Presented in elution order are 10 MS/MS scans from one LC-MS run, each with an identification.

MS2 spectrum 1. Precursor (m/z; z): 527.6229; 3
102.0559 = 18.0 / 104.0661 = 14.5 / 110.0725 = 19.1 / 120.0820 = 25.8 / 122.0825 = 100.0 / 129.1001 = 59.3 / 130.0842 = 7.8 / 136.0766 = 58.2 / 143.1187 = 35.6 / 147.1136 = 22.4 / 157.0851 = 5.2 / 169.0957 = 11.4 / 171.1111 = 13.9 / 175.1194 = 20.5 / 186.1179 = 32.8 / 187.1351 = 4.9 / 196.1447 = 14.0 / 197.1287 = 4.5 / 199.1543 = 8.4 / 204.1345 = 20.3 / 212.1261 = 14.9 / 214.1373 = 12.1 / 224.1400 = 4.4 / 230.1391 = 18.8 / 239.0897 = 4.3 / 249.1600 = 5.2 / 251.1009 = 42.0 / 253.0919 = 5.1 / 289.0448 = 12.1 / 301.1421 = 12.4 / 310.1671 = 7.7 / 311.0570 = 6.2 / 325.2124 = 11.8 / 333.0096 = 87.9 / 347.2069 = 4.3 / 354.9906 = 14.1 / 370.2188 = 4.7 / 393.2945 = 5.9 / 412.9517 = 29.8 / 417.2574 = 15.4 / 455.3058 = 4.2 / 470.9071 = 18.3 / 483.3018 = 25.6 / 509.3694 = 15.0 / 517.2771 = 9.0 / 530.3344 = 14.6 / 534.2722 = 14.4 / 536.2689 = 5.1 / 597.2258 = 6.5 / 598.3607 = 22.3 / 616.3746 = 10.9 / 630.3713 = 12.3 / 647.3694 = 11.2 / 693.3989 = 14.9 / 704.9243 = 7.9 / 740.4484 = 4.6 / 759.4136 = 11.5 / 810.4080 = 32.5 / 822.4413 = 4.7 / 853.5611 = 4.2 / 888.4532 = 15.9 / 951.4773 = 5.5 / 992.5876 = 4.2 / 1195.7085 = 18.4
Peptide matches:
* NRVIFEEYLNKR (secure, 99%)
Calculated mass: 1579.8471 Da
Interpreted peaks: 136.0766 -> b(2)^2+ | 120.0820 -> immonium F | 483.3018 -> b(4) | 175.1194 -> y(1) | 102.0559 -> immonium E | 888.4532 -> b(7) | 417.2574 -> y(3) | 693.3989 -> y(5) | 530.3344 -> y(4) | 630.3713 -> b(5) | 759.4136 -> b(6) | 951.4773 -> y(7) | 822.4413 -> y(6) | 370.2188 -> b(3) | 347.2069 -> y(5)^2+ | 455.3058 -> a(4)

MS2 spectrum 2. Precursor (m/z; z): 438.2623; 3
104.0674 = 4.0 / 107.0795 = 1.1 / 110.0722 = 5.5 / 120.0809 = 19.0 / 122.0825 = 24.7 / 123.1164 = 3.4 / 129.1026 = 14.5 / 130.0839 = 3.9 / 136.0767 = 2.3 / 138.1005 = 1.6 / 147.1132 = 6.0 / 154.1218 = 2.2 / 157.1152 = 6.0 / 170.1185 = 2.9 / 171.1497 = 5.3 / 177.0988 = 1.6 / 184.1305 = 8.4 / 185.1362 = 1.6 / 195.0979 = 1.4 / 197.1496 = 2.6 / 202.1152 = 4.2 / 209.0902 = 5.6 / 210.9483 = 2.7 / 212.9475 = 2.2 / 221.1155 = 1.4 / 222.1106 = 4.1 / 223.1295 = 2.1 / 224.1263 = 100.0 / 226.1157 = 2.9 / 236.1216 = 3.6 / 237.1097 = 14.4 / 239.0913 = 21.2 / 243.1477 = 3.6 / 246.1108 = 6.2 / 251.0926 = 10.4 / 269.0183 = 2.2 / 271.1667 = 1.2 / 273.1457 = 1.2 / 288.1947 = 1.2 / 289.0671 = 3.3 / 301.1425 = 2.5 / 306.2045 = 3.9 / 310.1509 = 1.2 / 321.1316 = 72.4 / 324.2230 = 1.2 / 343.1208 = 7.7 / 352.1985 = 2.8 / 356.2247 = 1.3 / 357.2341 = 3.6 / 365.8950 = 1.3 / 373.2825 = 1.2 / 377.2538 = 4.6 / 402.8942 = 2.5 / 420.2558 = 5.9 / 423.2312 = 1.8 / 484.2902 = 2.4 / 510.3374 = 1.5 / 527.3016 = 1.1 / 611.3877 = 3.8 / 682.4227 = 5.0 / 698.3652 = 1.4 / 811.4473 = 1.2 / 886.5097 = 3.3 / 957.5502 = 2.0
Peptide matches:
* NKIAGFATHLLK (probable, 90%)
Calculated mass: 1311.7663 Da
Interpreted peaks: 120.0809 -> immonium F | 129.1026 -> y(1)-H2O | 147.1132 -> y(1) | 110.0722 -> immonium H | 682.4227 -> y(6) | 130.0839 -> y(1)-NH3 | 611.3877 -> y(5) | 243.1477 -> b(2) | 886.5097 -> y(8) | 226.1157 -> b(2)-NH3 | 484.2902 -> b(5) | 957.5502 -> y(9) | 510.3374 -> y(4) | 356.2247 -> b(3) | 373.2825 -> y(3) | 527.3016 -> b(10)^2+

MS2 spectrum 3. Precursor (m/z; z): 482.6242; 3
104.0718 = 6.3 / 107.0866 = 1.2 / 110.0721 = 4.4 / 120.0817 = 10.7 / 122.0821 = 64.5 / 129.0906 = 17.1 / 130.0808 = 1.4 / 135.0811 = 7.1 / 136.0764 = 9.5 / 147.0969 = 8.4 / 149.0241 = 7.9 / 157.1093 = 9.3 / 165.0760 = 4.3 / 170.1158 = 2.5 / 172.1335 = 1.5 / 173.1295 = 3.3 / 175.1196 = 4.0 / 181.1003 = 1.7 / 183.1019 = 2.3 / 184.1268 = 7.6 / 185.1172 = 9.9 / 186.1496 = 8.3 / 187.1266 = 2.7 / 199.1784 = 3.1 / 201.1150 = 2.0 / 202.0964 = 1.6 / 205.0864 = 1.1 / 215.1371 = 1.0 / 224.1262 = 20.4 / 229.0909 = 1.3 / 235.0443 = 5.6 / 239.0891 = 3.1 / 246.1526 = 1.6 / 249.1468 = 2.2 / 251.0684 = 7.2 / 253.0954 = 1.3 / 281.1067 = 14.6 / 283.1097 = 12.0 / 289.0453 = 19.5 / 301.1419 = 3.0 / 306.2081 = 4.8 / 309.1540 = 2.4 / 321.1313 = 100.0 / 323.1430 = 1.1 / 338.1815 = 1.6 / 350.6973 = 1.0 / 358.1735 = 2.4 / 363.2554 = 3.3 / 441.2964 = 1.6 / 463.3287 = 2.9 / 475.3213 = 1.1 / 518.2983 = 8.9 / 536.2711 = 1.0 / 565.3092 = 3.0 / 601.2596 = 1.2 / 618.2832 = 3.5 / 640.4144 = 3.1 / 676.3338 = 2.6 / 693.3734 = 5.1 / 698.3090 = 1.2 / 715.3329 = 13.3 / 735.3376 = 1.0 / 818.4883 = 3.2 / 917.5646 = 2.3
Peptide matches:
* RKIELIQNLYR (probable, 90%)
Calculated mass: 1444.8514 Da; Species: Paramecium tetraurelia
Interpreted peaks: 136.0764 -> immonium Y | 157.1093 -> y(1)-H2O | 693.3734 -> y(5) | 175.1196 -> y(1) | 640.4144 -> b(5) | 565.3092 -> y(4) | 676.3338 -> y(5)-NH3 | 338.1815 -> y(2)

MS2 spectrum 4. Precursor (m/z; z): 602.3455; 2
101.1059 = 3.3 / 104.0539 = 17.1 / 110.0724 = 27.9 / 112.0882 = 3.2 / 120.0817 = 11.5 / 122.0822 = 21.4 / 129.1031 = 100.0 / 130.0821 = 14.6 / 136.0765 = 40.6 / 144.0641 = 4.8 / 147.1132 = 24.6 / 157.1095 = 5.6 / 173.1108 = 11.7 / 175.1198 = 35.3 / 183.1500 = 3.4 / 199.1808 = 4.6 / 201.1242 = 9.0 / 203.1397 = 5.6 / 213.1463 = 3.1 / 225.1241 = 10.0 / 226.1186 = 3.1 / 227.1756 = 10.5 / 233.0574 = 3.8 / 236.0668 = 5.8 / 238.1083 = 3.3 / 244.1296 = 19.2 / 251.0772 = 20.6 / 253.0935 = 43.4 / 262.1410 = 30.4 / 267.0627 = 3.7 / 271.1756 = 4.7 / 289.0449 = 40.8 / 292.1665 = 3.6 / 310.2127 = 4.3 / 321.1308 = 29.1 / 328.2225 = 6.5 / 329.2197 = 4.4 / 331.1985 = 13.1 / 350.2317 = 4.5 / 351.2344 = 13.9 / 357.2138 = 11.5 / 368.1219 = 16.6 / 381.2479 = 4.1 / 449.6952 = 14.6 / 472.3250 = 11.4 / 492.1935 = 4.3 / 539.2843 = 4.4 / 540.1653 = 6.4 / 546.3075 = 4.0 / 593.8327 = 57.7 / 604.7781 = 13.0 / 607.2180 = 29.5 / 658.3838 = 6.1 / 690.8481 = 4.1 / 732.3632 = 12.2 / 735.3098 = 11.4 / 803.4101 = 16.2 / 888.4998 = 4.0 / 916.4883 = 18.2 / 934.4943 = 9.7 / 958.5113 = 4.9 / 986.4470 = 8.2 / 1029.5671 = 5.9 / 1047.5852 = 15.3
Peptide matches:
* RLFEGEALIR (secure, 99%)
Calculated mass: 1202.6772 Da
Interpreted peaks: 593.8327 -> parent-NH3^2+ | 175.1198 -> y(1) | 916.4883 -> b(8) | 803.4101 -> b(7) | 1047.5852 -> y(9) | 732.3632 -> b(6) | 120.0817 -> immonium F | 472.3250 -> y(4) | 934.4943 -> y(8) | 658.3838 -> y(6) | 1029.5671 -> b(9) | 157.1095 -> y(1)-H2O | 271.1756 -> y(2)-NH3 | 888.4998 -> a(8) | 546.3075 -> b(4) | 112.0882 -> immonium R-NH3

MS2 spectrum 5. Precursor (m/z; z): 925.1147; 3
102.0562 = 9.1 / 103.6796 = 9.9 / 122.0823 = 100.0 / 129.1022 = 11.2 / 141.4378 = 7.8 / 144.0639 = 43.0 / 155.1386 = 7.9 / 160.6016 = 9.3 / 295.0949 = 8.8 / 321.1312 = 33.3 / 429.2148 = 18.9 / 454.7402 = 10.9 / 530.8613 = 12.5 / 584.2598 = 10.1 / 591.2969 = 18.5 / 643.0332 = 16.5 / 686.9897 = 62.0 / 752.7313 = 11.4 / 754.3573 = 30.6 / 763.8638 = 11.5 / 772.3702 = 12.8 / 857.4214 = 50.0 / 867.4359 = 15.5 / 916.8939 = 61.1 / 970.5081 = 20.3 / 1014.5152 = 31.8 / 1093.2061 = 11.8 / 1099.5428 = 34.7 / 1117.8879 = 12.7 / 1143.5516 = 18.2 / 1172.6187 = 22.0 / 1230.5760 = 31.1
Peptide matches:
* TRQQTNQIETTNQSEFIYSDIEK (probable, 90%)
Calculated mass: 2772.3202 Da; Species: Paramecium tetraurelia
Interpreted peaks: 857.4214 -> b(7) | 1099.5428 -> b(9) | 1014.5152 -> y(8) | 1230.5760 -> y(10) | 754.3573 -> y(6) | 970.5081 -> b(8) | 429.2148 -> b(7)^2+ | 591.2969 -> y(5) | 1143.5516 -> y(9) | 867.4359 -> y(7) | 772.3702 -> b(13)^2+ | 763.8638 -> b(13)-NH3^2+ | 129.1022 -> y(1)-H2O

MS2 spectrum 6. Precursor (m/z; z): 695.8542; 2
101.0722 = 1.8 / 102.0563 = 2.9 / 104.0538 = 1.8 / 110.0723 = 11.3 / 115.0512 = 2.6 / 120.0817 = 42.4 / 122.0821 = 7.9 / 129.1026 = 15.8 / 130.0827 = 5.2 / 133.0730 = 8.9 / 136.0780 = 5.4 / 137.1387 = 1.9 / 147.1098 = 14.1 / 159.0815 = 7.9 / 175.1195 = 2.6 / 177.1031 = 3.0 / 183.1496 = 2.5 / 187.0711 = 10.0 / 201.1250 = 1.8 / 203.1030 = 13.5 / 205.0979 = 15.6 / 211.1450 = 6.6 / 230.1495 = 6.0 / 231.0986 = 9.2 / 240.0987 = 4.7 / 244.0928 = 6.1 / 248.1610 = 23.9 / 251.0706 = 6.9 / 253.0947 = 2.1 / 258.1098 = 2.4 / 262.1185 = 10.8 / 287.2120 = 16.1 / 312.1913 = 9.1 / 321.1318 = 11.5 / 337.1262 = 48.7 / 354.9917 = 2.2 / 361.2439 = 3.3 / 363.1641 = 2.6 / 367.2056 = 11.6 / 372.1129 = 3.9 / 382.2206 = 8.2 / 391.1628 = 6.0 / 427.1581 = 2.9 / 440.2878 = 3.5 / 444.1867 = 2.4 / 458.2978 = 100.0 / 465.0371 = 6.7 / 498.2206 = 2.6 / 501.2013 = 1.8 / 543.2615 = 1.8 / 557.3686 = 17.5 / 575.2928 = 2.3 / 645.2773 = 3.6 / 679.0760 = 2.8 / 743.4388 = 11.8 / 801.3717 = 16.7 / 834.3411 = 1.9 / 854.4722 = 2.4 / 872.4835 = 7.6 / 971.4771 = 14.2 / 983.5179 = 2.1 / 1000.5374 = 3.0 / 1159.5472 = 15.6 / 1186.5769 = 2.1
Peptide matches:
* FGGEQEWVPLTK (secure, 99%)
Calculated mass: 1389.6929 Da
Interpreted peaks: 458.2978 -> y(4) | 120.0817 -> immonium F | 248.1610 -> y(2) | 557.3686 -> y(5) | 129.1026 -> y(1)-H2O | 205.0979 -> b(2) | 743.4388 -> y(6) | 262.1185 -> b(3) | 187.0711 -> internal GE | 312.1913 -> internal PLT | 872.4835 -> y(7) | 211.1450 -> internal PL | 244.0928 -> internal GGE | 391.1628 -> b(4) | 230.1495 -> y(2)-H2O | 240.0987 -> internal EQ-H2O | 440.2878 -> y(4)-H2O | 361.2439 -> y(3) | 177.1031 -> a(2) | 1000.5374 -> y(8) | 102.0563 -> immonium E | 115.0512 -> internal GG | 363.1641 -> a(4) | 183.1496 -> internal PL-CO | 258.1098 -> internal EQ | 444.1867 -> internal QEW | 854.4722 -> y(7)-H2O | 983.5179 -> y(8)-NH3 | 834.3411 -> b(7) | 501.2013 -> b(5)-H2O | 101.0722 -> immonium Q

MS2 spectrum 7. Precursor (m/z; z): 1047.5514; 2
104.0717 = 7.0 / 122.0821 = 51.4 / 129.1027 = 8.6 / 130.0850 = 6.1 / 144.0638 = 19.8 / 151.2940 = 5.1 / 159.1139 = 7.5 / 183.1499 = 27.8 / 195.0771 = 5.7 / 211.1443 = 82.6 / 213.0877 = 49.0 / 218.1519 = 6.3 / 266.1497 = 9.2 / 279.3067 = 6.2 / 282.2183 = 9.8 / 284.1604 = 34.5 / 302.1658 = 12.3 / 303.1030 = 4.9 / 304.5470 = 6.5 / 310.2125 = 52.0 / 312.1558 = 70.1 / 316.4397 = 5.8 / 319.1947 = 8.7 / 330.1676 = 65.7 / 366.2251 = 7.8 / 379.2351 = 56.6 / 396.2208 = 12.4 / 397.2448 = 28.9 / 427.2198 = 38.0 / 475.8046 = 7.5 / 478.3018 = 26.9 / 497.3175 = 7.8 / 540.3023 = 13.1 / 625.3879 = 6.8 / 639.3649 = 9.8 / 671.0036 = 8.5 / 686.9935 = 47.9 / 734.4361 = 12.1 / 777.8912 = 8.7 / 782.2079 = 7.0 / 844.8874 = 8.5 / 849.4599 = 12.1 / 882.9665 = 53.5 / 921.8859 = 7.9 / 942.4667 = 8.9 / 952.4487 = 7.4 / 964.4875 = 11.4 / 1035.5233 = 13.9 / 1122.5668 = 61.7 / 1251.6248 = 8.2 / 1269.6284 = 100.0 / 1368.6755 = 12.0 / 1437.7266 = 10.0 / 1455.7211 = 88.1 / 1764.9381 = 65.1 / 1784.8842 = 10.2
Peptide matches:
* (ac)-TSVPLVSVFSADDSTKVTAK (secure, 99%)
Calculated mass: 2093.0892 Da; Species: Paramecium tetraurelia
Interpreted peaks: 1269.6284 -> y(12) | 1455.7211 -> y(14) | 211.1443 -> internal PL | 312.1558 -> b(3)-H2O | 330.1676 -> b(3) | 1764.9381 -> y(17) | 1122.5668 -> y(11) | 882.9665 -> y(17)^2+ | 310.2125 -> internal VPL | 213.0877 -> b(2)-H2O | 427.2198 -> b(4) | 284.1604 -> internal SVP | 397.2448 -> internal SVPL | 183.1499 -> internal PL-CO | 144.0638 -> b(1) | 1035.5233 -> y(10) | 540.3023 -> b(5) | 302.1658 -> a(3) | 849.4599 -> y(8) | 734.4361 -> y(7) | 1368.6755 -> y(13) | 964.4875 -> y(9) | 1437.7266 -> y(14)-H2O | 639.3649 -> b(6) | 266.1497 -> internal SVP-H2O | 319.1947 -> y(3) | 777.8912 -> y(15)^2+ | 129.1027 -> y(1)-H2O | 1251.6248 -> y(12)-H2O | 218.1519 -> y(2) | 130.0850 -> y(1)-NH3

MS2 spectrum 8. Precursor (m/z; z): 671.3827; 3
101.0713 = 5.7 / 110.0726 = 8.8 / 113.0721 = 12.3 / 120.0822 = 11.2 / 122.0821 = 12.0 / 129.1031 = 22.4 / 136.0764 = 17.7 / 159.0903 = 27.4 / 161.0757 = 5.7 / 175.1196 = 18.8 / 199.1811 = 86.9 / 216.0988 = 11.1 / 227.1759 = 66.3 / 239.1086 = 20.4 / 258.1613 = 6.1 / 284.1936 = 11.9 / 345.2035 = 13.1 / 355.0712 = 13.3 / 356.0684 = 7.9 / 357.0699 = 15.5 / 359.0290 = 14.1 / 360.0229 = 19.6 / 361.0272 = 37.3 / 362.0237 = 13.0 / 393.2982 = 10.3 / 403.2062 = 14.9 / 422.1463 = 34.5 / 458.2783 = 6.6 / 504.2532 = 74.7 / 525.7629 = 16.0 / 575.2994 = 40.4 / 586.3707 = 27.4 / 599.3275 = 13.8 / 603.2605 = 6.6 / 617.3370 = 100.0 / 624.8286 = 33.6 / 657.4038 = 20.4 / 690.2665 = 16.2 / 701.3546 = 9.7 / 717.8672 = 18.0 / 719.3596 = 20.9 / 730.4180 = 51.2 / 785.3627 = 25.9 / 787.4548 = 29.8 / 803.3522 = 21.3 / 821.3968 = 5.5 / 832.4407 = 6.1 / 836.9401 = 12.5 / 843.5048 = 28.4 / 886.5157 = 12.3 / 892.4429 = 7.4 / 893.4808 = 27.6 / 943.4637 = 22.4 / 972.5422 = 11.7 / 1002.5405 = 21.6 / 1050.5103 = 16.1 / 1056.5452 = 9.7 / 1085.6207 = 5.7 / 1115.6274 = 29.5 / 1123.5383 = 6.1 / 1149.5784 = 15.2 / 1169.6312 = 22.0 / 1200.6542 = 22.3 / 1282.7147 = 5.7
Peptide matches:
* LLITNEKDLELLLTNNR (secure, 99%)
Calculated mass: 2011.1314 Da
Interpreted peaks: 617.3370 -> y(5) | 199.1811 -> a(2) | 504.2532 -> y(4) | 227.1759 -> b(2) | 730.4180 -> y(6) | 843.5048 -> y(7) | 893.4808 -> y(15)^2+ | 1200.6542 -> y(10) | 1169.6312 -> b(10) | 175.1196 -> y(1) | 403.2062 -> y(3) | 599.3275 -> y(5)-H2O | 836.9401 -> y(14)^2+ | 972.5422 -> y(8) | 216.0988 -> internal TN | 1282.7147 -> b(11) | 1085.6207 -> y(9)

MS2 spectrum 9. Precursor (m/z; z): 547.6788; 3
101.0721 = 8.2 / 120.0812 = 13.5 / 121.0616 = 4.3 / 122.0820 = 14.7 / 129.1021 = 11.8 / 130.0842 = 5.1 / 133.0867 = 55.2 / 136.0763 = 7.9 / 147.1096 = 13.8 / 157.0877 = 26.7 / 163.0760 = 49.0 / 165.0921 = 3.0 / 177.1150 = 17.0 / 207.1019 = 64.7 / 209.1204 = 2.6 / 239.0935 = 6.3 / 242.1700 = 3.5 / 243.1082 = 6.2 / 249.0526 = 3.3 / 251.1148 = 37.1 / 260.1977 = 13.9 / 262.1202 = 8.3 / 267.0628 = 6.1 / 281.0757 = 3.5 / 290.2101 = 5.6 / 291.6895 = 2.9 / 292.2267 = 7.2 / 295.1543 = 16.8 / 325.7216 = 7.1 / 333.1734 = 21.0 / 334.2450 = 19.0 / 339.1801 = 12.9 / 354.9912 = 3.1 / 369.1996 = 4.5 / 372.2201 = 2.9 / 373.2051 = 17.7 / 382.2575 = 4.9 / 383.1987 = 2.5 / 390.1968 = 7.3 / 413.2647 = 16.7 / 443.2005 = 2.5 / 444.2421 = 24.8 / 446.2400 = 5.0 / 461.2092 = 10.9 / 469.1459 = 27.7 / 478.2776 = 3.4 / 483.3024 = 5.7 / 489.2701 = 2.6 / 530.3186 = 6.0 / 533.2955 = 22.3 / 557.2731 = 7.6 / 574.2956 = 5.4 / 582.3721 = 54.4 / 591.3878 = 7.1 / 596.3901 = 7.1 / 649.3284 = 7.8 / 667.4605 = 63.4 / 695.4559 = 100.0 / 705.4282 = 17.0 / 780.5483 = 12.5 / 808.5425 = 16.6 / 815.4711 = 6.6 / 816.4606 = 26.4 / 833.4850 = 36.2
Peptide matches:
* VLRVNLIQNFAIIK (probable, 90%)
Calculated mass: 1640.0137 Da; Species: Paramecium tetraurelia
Interpreted peaks: 695.4559 -> b(6) | 667.4605 -> a(6) | 582.3721 -> b(5) | 833.4850 -> y(7) | 816.4606 -> y(7)-NH3 | 705.4282 -> y(6) | 808.5425 -> b(7) | 260.1977 -> y(2) | 120.0812 -> immonium F | 780.5483 -> a(7) | 129.1021 -> y(1)-H2O | 101.0721 -> immonium Q | 591.3878 -> y(5) | 483.3024 -> internal LRVN | 130.0842 -> y(1)-NH3 | 446.2400 -> internal NFAI | 291.6895 -> b(5)^2+

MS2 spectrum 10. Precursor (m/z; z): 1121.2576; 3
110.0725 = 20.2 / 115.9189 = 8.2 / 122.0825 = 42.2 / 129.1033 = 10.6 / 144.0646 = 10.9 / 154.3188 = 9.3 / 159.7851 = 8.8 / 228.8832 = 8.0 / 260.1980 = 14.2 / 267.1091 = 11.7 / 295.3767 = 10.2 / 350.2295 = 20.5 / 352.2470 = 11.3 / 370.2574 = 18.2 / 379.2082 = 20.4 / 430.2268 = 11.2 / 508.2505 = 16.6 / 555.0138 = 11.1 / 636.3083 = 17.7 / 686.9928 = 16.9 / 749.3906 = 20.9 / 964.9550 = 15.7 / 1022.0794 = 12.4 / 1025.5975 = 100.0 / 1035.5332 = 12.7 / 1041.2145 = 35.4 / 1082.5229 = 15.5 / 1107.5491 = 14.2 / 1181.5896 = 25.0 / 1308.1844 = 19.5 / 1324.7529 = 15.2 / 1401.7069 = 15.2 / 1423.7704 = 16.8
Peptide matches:
* LQHEQLADFVIADCNQLVNGKPENALQILK (probable, 90%)
Calculated mass: 3360.7500 Da; Species: Paramecium tetraurelia
Interpreted peaks: 1025.5975 -> y(9) | 1181.5896 -> b(10) | 749.3906 -> b(6) | 379.2082 -> b(3) | 110.0725 -> immonium H | 636.3083 -> b(5) | 508.2505 -> b(4) | 1082.5229 -> b(9) | 1324.7529 -> y(12) | 260.1980 -> y(2) | 267.1091 -> internal HE | 129.1033 -> y(1)-H2O

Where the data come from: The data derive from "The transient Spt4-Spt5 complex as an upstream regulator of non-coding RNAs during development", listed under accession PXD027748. The origin of the sample is Paramecium tetraurelia. The study examines the role of the Spt4-Spt5 elongation complex in germline non-coding transcription during meiosis in Paramecium tetraurelia. Cells expressing 3xFLAG-tagged Spt4mB or Spt5m, and control cells, were harvested at the start of the sexual cycle, and anti-FLAG pull-downs were analysed by mass spectrometry to identify interacting proteins. Conditions of this sample: material: whole-cell extract; time: beginning of sexual cycle (meiosis); medium: WGP medium, then starved; extract: anti-FLAG immunoprecipitate. The peptides come from proteins digested with trypsin. The data come from Q Exactive.